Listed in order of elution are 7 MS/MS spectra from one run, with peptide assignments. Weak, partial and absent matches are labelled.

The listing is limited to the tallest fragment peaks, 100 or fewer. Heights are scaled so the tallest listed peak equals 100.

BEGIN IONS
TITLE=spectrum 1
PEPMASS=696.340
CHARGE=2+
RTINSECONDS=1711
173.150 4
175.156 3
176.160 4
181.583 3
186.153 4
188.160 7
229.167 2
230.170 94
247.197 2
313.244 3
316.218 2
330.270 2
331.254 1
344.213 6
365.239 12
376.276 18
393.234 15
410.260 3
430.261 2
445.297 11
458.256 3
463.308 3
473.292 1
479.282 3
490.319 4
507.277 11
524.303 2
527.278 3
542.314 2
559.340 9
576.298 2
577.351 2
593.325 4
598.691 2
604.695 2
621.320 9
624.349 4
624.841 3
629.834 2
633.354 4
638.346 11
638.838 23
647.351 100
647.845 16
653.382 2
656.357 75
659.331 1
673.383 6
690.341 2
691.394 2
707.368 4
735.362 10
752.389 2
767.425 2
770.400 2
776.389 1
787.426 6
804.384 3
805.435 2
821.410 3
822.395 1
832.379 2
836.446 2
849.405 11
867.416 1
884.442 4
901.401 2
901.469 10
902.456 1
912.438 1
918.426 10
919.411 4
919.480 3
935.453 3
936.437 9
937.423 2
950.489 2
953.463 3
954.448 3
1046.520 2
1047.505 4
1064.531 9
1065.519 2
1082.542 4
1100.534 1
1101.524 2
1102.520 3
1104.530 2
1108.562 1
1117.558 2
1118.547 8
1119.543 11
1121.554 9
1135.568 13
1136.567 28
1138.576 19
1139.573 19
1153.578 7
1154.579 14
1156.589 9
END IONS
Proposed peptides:
#1 (tmt)-YNNNNS(ph)K(tmt) (very strong)
Calculated monoisotopic mass: 1390.6648 Da; Intensity explained: 44%; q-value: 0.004
Fragment matches:
* 230.17 = whole tag
* 365.24 = a1
* 376.28 = y1
* 393.23 = b1
* 445.30 = y2-98
* 479.28 = a2
* 507.28 = b2
* 559.34 = y3-98
* 593.33 = a3
* 621.32 = b3
* 647.35 = parent-98^2
* 673.38 = y4-98
* 707.37 = a4
* 735.36 = b4
* 787.43 = y5-98
* 821.41 = a5
* 832.38 = b5-17
* 849.41 = b5
* 901.47 = y6-98
* 918.43 = b6-98

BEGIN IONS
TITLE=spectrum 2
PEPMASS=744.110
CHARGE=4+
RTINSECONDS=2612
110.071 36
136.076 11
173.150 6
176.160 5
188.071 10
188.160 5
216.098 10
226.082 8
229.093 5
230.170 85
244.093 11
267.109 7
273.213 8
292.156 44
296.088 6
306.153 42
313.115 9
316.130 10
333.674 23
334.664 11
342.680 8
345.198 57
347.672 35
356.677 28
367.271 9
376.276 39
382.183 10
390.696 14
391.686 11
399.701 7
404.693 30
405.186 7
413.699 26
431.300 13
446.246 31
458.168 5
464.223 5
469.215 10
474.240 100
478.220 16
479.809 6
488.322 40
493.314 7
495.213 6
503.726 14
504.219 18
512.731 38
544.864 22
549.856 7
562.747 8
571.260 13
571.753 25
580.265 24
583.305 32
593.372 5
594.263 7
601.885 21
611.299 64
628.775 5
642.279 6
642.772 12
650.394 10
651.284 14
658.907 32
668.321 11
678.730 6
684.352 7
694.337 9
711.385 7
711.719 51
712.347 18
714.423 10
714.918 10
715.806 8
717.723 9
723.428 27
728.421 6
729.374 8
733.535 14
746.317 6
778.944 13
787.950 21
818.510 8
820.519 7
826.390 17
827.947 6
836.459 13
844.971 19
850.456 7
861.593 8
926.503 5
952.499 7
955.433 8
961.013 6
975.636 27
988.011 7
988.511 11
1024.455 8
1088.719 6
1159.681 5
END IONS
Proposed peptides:
#1 (tmt)-DEHTNES(ph)YNEENNINQK(tmt)K(tmt) (very strong)
Calculated monoisotopic mass: 2972.4122 Da; Intensity explained: 70%; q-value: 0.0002
Fragment matches:
* 110.07 = immonium H
* 136.08 = immonium Y
* 216.10 = internal TN
* 226.08 = internal NE-18
* 229.09 = internal NN
* 230.17 = whole tag
* 244.09 = internal NE
* 267.11 = internal EH
* 306.15 = b3^2
* 345.20 = b1
* 347.67 = b4-18^2
* 356.68 = b4^2
* 367.27 = y2^2
* 376.28 = y1
* 404.69 = b5-18^2
* 405.19 = b5-17^2
* 413.70 = b5^2
* 431.30 = y3^2
* 446.25 = a2
* 469.22 = b6-18^2
* 474.24 = b2
* 478.22 = b6^2
* 479.81 = y4-17^2
* 488.32 = y4^2
* 512.73 = b7-98^2
* 544.86 = y5^2
* 583.31 = a3
* 593.37 = y6-17^2
* 594.26 = b8-98^2
* 601.89 = y6^2
* 611.30 = b3
* 650.39 = y7-17^2
* 651.28 = b9-98^2
* 658.91 = y7^2
* 684.35 = a4
* 694.34 = b4-18
* 712.35 = b4
* 714.42 = y8-18^2
* 714.92 = y8-17^2
* 715.81 = b10-98^2
* 723.43 = y8^2
* 733.54 = y2
* 778.94 = y9-18^2
* 787.95 = y9^2
* 826.39 = b5
* 836.46 = y10-17^2
* 844.97 = y10^2
* 861.59 = y3
* 926.50 = y11^2
* 955.43 = b6
* 961.01 = y12-98^2
* 975.64 = y4
* 1024.46 = b7-98
* 1088.72 = y5

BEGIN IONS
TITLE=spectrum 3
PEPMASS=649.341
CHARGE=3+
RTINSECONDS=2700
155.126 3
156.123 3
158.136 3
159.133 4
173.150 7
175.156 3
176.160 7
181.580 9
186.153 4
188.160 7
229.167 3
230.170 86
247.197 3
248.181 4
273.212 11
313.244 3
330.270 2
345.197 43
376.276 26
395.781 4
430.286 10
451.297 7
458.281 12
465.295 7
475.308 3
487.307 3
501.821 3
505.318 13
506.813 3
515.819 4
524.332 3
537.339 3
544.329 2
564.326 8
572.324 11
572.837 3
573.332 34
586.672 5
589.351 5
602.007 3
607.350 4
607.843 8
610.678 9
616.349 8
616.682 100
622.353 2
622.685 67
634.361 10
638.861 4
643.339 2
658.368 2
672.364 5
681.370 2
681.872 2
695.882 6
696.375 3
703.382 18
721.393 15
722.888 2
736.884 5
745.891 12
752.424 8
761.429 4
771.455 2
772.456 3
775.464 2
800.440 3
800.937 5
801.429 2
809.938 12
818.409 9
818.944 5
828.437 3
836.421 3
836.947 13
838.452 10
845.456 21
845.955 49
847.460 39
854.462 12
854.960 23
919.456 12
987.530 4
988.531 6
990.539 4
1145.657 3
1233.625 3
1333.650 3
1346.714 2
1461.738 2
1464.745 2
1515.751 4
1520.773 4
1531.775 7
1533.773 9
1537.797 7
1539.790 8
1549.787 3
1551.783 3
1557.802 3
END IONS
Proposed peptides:
#1 (tmt)-DINK(tmt)T(ph)DSEEK(tmt) (moderate)
#2 (tmt)-DINK(tmt)TDS(ph)EEK(tmt) (very weak)
The doubt is over which residue is modified.
Fragment matches for the first candidate:
* 230.17 = whole tag
* 345.20 = b1
* 376.28 = y1
* 430.29 = a2
* 458.28 = b2
* 465.30 = b4^2
* 487.31 = y2-18
* 505.32 = y2
* 506.81 = b5-98^2
* 544.33 = a3
* 564.33 = b6-98^2
* 572.32 = b3
* 607.84 = b7-98^2
* 616.35 = y3-18
* 616.68 = parent-98^3
* 634.36 = y3
* 638.86 = y7-98^2
* 643.34 = parent-18^3
* 672.36 = b8-98^2
* 695.88 = y8-98^2
* 703.38 = y4-18
* 721.39 = y4
* 736.88 = b9-98^2
* 752.42 = y9-98^2
* 818.41 = y5-18
* 836.42 = y5
* 919.46 = y6-98

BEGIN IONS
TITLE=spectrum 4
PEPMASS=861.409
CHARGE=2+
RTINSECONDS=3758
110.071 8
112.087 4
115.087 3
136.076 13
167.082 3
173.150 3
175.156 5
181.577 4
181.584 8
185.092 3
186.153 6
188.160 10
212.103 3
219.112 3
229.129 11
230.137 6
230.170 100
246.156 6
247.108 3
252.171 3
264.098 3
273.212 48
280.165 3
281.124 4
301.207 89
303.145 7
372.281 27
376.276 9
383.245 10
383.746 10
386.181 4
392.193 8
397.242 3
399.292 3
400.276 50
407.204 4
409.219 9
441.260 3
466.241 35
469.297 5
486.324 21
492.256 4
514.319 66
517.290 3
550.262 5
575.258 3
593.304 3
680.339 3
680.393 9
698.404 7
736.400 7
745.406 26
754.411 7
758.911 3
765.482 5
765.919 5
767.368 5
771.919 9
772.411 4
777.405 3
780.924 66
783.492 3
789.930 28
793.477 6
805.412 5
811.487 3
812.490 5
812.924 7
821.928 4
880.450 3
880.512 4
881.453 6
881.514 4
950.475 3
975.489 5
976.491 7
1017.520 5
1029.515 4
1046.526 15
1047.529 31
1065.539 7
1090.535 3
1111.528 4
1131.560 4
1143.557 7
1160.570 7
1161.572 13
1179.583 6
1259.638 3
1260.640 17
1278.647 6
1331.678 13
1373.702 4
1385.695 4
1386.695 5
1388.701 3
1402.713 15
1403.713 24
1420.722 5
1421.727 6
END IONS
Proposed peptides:
#1 (tmt)-AVNPSIS(ph)STM(ox)YRA (weak)
#2 (tmt)-AVNPSISS(ph)TM(ox)YRA (very weak)
#3 (tmt)-AVNPSISST(ph)M(ox)YRA (very weak)
The doubt is over which residue is modified.
Fragment matches for the first candidate:
* 112.09 = immonium R-17
* 136.08 = immonium Y
* 229.13 = y2-17
* 230.17 = whole tag
* 246.16 = y2
* 273.21 = a1
* 301.21 = b1
* 372.28 = a2
* 392.19 = y3-17
* 400.28 = b2
* 409.22 = y3
* 486.32 = a3
* 492.26 = y4-64
* 514.32 = b3
* 593.30 = y5-64
* 680.34 = y6-64
* 680.39 = b5-18
* 698.40 = b5
* 783.49 = a6
* 793.48 = b6-18
* 811.49 = b6
* 880.51 = b7-98
* 881.51 = b7-98 iso1

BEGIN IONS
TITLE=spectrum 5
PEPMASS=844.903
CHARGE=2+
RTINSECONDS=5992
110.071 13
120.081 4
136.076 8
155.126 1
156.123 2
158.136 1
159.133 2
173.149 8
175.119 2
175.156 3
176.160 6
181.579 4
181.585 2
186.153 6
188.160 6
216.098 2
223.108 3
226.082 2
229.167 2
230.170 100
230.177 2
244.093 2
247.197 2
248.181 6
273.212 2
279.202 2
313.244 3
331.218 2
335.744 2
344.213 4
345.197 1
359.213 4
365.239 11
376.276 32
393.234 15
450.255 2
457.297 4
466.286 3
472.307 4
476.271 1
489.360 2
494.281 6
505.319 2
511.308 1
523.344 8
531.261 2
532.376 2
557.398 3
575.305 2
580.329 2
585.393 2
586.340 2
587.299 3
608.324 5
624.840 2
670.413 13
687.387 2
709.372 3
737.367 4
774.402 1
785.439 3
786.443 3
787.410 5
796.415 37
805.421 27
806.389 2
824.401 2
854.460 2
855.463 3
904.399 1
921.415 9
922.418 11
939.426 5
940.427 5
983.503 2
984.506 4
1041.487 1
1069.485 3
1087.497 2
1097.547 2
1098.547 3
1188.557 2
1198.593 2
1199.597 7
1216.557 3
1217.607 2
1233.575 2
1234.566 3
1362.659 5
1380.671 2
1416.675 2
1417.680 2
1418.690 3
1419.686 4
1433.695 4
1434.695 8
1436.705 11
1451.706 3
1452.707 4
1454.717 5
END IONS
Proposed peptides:
#1 (tmt)-YTNES(ph)DFFK(tmt) (very strong)
Calculated monoisotopic mass: 1687.7900 Da; Intensity explained: 43%; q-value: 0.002
Fragment matches:
* 120.08 = immonium F
* 136.08 = immonium Y
* 230.17 = whole tag
* 365.24 = a1
* 376.28 = y1
* 393.23 = b1
* 466.29 = a2
* 476.27 = b2-18
* 494.28 = b2
* 523.34 = y2
* 580.33 = a3
* 608.32 = b3
* 670.41 = y3
* 709.37 = a4
* 737.37 = b4
* 785.44 = y4
* 806.39 = b5-98
* 854.46 = y5-98
* 921.42 = b6-98
* 983.50 = y6-98
* 1097.55 = y7-98
* 1198.59 = y8-98

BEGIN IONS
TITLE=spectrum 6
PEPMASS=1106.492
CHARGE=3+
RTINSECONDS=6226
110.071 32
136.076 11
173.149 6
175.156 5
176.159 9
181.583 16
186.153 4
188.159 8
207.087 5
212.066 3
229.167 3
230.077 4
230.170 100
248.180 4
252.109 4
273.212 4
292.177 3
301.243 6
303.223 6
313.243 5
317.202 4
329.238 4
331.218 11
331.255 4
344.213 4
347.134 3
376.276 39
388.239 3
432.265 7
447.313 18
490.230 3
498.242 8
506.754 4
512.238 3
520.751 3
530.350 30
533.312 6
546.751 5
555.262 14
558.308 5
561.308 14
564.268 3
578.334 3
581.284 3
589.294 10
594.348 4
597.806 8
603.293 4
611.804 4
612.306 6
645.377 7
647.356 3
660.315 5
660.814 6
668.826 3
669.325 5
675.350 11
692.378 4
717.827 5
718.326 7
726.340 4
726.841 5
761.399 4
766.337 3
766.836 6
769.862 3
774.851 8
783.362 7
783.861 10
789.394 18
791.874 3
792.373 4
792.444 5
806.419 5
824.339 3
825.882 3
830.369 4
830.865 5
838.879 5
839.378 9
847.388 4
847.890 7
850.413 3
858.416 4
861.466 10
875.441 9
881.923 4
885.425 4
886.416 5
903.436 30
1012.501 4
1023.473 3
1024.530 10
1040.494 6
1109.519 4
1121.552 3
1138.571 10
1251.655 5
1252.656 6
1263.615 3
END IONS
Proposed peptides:
#1 (tmt)-TTENNNHS(ph)LNDNQLLNYS(ph)FDM(ox)AK(tmt) (weak)
#2 (tmt)-TTENNNHS(ph)LNDNQLLNY(ph)SFDM(ox)AK(tmt) (weak)
The doubt is over which residue is modified.
Fragment matches for the first candidate:
* 110.07 = immonium H
* 136.08 = immonium Y
* 230.17 = whole tag
* 303.22 = a1
* 331.22 = b1
* 376.28 = y1
* 432.27 = b2
* 447.31 = y2
* 512.24 = b7-17^2
* 520.75 = b7^2
* 530.35 = y3-64
* 533.31 = a3
* 555.26 = b8-98^2
* 561.31 = b3
* 594.35 = y3
* 611.80 = b9-98^2
* 612.31 = b9-98^2 iso1
* 645.38 = y4-64
* 647.36 = a4
* 668.83 = b10-98^2
* 669.33 = b10-98^2 iso1
* 675.35 = b4
* 726.34 = b11-98^2
* 726.84 = b11-98^2 iso1
* 761.40 = a5
* 783.36 = b12-98^2
* 783.86 = b12-98^2 iso1
* 789.39 = b5
* 792.44 = y5-64
* 847.39 = b13-98^2
* 847.89 = b13-98^2 iso1
* 875.44 = a6
* 885.43 = b6-18
* 886.42 = b6-17
* 903.44 = b6
* 1012.50 = a7
* 1023.47 = b7-17
* 1040.49 = b7
* 1109.52 = b8-98

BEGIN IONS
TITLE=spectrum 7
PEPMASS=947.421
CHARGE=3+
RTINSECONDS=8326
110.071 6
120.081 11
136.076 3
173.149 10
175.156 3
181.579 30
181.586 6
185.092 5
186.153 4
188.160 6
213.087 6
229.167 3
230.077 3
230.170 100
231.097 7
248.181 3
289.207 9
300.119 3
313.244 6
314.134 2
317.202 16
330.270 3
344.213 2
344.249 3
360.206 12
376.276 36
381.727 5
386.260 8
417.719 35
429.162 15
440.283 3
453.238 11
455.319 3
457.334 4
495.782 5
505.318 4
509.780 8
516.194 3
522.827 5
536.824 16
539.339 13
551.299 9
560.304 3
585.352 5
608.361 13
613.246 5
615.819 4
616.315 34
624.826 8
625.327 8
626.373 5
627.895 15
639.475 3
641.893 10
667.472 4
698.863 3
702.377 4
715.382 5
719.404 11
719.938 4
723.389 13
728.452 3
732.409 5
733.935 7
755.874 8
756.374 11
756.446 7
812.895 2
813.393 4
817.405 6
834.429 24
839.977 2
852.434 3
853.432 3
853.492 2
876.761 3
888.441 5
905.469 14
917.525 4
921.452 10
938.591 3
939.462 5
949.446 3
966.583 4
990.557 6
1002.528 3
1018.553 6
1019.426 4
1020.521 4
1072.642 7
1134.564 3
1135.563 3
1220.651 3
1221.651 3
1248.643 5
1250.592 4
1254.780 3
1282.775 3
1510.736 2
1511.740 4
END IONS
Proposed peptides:
#1 (tmt)-RAFDDAITEFDNVS(ph)EDS(ph)YK(tmt) (very strong)
Calculated monoisotopic mass: 2839.2396 Da; Intensity explained: 56%; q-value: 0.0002
Fragment matches:
* 120.08 = immonium F
* 136.08 = immonium Y
* 230.17 = whole tag
* 360.21 = b4^2
* 376.28 = y1
* 417.72 = b5^2
* 440.28 = b2-17
* 453.24 = b6^2
* 509.78 = b7^2
* 539.34 = y2
* 551.30 = b8-18^2
* 560.30 = b8^2
* 608.36 = y3-98
* 615.82 = b9-18^2
* 616.32 = b9-17^2
* 624.83 = b9^2
* 625.33 = b9^2 iso1
* 702.38 = b4-17
* 719.40 = b4
* 723.39 = y4-98
* 755.87 = b11^2
* 756.37 = b11^2 iso1
* 812.90 = b12^2
* 813.39 = b12^2 iso1
* 817.41 = b5-17
* 834.43 = b5
* 852.43 = y5-98
* 853.43 = y5-98 iso1
* 888.44 = b6-17
* 905.47 = b6
* 990.56 = a7
* 1018.55 = b7
* 1019.43 = y6-98
* 1220.65 = a9
* 1221.65 = a9 iso1
* 1248.64 = b9
* 1510.74 = b11
* 1511.74 = b11 iso1

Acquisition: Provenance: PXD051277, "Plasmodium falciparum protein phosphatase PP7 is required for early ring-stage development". Biological source: Plasmodium falciparum 3D7. The study examines the role of the calcium-dependent phosphatase PP7 in asexual blood-stage Plasmodium falciparum using a rapamycin-inducible DiCre gene disruption line. Schizonts from vehicle (DMSO) and rapamycin-treated PP7-HA:loxP parasites (five replicates each) were pooled into one TMT10plex set for phosphoproteomics, so each run mixes both conditions. The sample: strain: 3D7 DiCre PP7-HA:loxP; material: schizonts (saponin-lysed parasite pellet); medium: RPMI 1640 with Albumax II in human erythrocytes; extract: SMOAC phosphopeptide enrichment, basic reversed-phase fractionation; tmt channels: vehicle (DMSO) vs rapamycin-induced PP7 disruption, 5 each; fraction: fraction 4. For digestion, trypsin was used. Measured on Orbitrap Eclipse (HCD).